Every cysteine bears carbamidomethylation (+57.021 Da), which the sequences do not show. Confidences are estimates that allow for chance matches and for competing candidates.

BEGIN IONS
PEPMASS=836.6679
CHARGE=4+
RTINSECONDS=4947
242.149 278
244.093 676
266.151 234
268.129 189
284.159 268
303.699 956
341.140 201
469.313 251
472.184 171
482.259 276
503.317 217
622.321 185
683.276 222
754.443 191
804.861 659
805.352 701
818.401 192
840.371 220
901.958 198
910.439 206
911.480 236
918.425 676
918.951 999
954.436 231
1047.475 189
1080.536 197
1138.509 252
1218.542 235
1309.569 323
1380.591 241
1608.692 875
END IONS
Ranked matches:
1. VKVAAPSTPVSITGLNEAPMAGDHFAVYEDEK - 60%
2. other - 40%
Fragment matches:
ion	m/z
y5+	683.276
y11+	1309.569
y12+	1380.591
y14+	1608.692
y14++	804.861
y15++	840.371
b5+	469.313
b8+	754.443
int. VAA	242.149
int. AGD	244.093
int. PVS-H2O	266.151
int. PVS	284.159
int. PMAGD	472.184
int. PSTPV	482.259

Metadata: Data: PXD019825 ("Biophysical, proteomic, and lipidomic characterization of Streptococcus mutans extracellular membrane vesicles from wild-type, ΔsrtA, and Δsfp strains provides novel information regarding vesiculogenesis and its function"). The analysed material came from Streptococcus mutans serotype C. Recorded for this sample: material: cytoplasmic membrane; medium: Terleckyj defined medium; genotype: srtA deletion. The protease here was trypsin. Tandem mass spectra were obtained on Q Exactive HF.